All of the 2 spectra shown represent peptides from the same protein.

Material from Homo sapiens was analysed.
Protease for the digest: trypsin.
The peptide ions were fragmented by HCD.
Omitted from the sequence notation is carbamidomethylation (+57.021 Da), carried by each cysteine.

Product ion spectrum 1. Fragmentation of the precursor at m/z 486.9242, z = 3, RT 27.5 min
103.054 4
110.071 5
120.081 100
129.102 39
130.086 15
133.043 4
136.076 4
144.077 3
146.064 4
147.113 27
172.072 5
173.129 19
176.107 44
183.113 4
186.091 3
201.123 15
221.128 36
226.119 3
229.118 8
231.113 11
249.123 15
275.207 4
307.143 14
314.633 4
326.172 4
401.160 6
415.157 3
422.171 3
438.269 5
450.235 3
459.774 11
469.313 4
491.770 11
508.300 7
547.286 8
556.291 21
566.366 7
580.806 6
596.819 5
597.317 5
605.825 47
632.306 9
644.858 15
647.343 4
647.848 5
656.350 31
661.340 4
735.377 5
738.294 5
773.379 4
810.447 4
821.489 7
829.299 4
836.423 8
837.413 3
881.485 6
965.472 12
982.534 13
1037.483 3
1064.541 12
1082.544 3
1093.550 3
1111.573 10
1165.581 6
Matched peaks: 120.081 -> immonium F, 129.102 -> y1-H2O, 130.086 -> y1-NH3, 136.076 -> immonium Y, 147.113 -> y1, 173.129 -> internal TV-CO, 183.113 -> internal TV-H2O, 201.123 -> internal TV, 221.128 -> a2, 229.118 -> internal VE, 231.113 -> b2-H2O, 249.123 -> b2, 275.207 -> y2, 438.269 -> y3, 491.770 -> y8++, 547.286 -> y9-H2O++, 556.291 -> y9++, 596.819 -> y10-H2O++, 597.317 -> y10-NH3++, 605.825 -> y10++, 647.343 -> y11-H2O++, 647.848 -> y11-H2O++ iso1, 656.350 -> y11++, 810.447 -> y6, 881.485 -> y7, 982.534 -> y8, 1111.573 -> y9
Candidates, best first:
- FTVETASREYKK 99%

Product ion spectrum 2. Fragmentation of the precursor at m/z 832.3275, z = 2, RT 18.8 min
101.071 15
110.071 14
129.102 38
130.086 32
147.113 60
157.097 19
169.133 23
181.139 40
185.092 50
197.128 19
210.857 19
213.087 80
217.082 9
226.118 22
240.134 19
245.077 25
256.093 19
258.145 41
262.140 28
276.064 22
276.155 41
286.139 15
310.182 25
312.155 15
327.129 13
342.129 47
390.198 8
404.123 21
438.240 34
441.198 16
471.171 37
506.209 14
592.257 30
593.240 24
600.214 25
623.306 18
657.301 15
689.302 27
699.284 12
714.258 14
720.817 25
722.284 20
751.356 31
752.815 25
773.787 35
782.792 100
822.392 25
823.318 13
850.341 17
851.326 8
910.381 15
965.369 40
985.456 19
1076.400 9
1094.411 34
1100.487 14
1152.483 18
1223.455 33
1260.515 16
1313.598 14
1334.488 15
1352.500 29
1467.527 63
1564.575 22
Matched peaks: 129.102 -> y1-H2O, 130.086 -> y1-NH3, 147.113 -> y1, 169.133 -> a2, 185.092 -> internal PD-CO, 197.128 -> b2, 213.087 -> internal PD, 217.082 -> internal ES, 245.077 -> internal DE, 258.145 -> y2-H2O, 276.155 -> y2, 312.155 -> b3, 342.129 -> internal PDE, 441.198 -> b4, 471.171 -> internal PDEE, 506.209 -> y4, 593.240 -> y5, 600.214 -> internal PDEEE, 699.284 -> b6, 714.258 -> internal PDEEEN, 722.284 -> y6, 773.787 -> y13-H2O++, 782.792 -> y13++, 823.318 -> precursor-H2O++, 851.326 -> y7, 965.369 -> y8, 1076.400 -> y9-H2O, 1094.411 -> y9, 1223.455 -> y10, 1334.488 -> y11-H2O, 1352.500 -> y11, 1467.527 -> y12, 1564.575 -> y13
Candidates, best first:
- VPDEEENEESDN(deam)EK 98%

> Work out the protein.
DNA topoisomerase 2-alpha (TOP2A, P11388).